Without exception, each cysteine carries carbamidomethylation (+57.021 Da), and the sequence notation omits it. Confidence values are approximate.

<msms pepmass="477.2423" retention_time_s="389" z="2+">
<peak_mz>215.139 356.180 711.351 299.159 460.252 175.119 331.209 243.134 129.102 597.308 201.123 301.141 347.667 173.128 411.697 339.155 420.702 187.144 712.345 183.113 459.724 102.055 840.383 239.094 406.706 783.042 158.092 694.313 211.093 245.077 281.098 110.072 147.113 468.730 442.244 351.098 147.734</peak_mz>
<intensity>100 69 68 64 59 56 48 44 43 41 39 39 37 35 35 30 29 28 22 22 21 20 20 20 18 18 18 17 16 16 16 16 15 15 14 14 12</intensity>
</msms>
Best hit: LENHEGVR
Probability: 99%
Mass error: -2.7 ppm
Intensity explained: 61%
Bond coverage: 6 of 7
Marked peaks:
102.055,imm(E)
110.072,imm(H)
158.092,y1-NH3
175.119,y1
215.139,a2
243.134,b2
299.159,y5(2+)
331.209,y3
347.667,y6-NH3(2+)
356.180,y6(2+)
411.697,y7-H2O(2+)
420.702,y7(2+)
442.244,y4-H2O
460.252,y4
468.730,precursor-NH3(2+)
597.308,y5
711.351,y6

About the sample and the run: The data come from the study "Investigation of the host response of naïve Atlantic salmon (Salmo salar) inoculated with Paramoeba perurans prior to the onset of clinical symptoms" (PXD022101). This one is from Salmo salar. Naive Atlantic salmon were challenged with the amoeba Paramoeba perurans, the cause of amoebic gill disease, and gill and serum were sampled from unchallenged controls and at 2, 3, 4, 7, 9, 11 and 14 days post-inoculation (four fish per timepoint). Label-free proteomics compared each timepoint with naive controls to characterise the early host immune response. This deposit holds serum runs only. Conditions of this sample: material: blood serum. Digestion enzyme: trypsin. Fragmentation: HCD; instrument: Q Exactive.